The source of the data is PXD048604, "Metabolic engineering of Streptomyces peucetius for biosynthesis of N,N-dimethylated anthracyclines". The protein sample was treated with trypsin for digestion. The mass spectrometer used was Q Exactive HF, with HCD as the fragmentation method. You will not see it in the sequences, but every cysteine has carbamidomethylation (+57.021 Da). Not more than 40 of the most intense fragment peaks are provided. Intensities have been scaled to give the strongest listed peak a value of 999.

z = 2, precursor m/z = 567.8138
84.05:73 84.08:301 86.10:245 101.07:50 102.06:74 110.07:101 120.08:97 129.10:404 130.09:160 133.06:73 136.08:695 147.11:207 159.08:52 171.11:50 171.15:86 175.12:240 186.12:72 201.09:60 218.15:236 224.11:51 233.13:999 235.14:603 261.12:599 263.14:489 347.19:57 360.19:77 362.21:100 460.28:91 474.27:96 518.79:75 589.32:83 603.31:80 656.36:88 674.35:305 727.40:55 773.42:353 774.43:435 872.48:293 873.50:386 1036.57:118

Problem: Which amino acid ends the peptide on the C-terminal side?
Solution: Arginine (R).

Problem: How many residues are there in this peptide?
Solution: Length: 10 residues.

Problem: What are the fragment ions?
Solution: y1 +R = 175.12, y4 +VAE = 474.27, y5 +E = 603.31, y6 +A = 674.35, y7 +V = 773.42, y8 +V = 872.48, b2 +VY = 263.14, b3 +V = 362.21, a2 = 235.14, imm. E-18 = 84.05, imm. E = 102.06, imm. Y = 136.08

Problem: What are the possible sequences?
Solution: VYVVAEVAER (confident)

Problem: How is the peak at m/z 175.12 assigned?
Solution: m/z: 175.12 | Ion: y1 | Description: the last residue (R), charge 1+

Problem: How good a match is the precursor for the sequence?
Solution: Theory gives m/z 567.8113; the error is then +4.4 ppm.

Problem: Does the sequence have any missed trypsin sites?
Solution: Missed sites: 0.

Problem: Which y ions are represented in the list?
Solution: y1, y4, y5, y6, y7 and y8.